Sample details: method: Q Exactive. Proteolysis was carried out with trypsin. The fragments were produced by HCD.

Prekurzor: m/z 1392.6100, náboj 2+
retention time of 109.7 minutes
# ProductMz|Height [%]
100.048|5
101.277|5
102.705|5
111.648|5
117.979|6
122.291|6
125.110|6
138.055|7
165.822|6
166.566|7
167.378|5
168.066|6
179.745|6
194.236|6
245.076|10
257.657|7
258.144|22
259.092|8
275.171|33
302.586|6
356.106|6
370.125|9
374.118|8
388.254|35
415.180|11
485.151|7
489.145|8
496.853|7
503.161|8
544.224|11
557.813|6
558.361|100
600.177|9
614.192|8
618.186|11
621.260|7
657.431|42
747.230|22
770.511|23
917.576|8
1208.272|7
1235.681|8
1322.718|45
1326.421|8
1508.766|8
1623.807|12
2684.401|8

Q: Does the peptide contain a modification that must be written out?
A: Yes (carbamylation on the N-terminus and carbamidomethylation on C15).

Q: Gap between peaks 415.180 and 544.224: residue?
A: A difference of 129.044 is observed; it matches glutamate (E), residue mass 129.043.

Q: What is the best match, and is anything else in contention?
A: (carb)-LEEEDEDEEDGESGC(cam)TFLVGLIQK, 99%

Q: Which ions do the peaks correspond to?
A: 275.171 -> y2 | 388.254 -> y3 | 558.361 -> y5 | 657.431 -> y6 | 770.511 -> y7 | 917.576 -> y8 | 1235.681 -> y11 | 1322.718 -> y12 | 1508.766 -> y14 | 1623.807 -> y15 | 415.180 -> b3 | 544.224 -> b4 | 258.144 -> a2 | 245.076 -> int(ED) | 259.092 -> int(EE) | 356.106 -> int(EED-H2O) | 374.118 -> int(EED) | 489.145 -> int(EDED) | 503.161 -> int(EEED)

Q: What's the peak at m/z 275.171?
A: The ion y2 gives the peak at m/z 275.171; it corresponds to the last 2 residues (QK), charge 1+.

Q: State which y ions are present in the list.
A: y2, y3, y5, y6, y7, y8, y11, y12, y14 and y15.

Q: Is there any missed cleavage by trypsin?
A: No.